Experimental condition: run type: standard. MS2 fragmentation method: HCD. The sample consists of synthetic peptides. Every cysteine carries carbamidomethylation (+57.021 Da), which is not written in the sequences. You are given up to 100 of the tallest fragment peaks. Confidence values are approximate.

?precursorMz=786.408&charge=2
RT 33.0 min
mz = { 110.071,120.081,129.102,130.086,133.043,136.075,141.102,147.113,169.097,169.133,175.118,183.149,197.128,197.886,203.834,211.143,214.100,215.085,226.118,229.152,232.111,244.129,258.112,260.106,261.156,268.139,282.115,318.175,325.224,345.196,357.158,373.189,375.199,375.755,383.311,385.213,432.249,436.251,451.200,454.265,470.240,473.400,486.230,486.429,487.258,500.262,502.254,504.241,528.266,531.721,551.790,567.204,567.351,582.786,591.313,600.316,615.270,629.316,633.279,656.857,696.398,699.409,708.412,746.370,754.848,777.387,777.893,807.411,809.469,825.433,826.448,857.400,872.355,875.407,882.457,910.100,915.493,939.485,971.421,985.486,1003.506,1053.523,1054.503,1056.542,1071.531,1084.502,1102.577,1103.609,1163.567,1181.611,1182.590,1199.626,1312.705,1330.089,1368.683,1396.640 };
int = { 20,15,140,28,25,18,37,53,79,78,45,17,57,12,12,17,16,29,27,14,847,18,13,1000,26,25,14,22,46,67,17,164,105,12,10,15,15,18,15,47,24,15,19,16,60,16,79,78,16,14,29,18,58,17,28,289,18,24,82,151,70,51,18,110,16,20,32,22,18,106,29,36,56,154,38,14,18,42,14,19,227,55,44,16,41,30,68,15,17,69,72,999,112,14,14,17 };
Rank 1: CVIPVKELEEGGNK
Certainty: very strong
Theoretical neutral mass: 1570.8025 Da; Explained intensity: 79%; Backbone bonds with an ion: 12 of 13; Stretches of unproven order: C1-V2
Assignments:
y1	147.11
y2	261.16
y3	318.18
y4	375.20
y5	504.24
y6	633.28
y7	746.37
y8	875.41
y9	1003.51
y9++	502.25
y10	1102.58
y10++	551.79
y11	1199.63
y11++	600.32
y12	1312.71
y12++	656.86
b2	260.11
b3	373.19
b4	470.24
b7	826.45
y1-H2O	129.10
y1-NH3	130.09
y2-NH3	244.13
y5-H2O	486.23
y6-H2O	615.27
y8-H2O	857.40
y9-H2O	985.49
y11-H2O	1181.61
y11-NH3	1182.59
y11-H2O++	591.31
a1	133.04
a2	232.11
a3	345.20
p-NH3++	777.89
internal-PV-CO	169.13
internal-IP-CO	183.15
internal-PV	197.13
internal-IP	211.14
internal-PVK	325.22
internal-PVKE	454.27
internal-PVKEL	567.35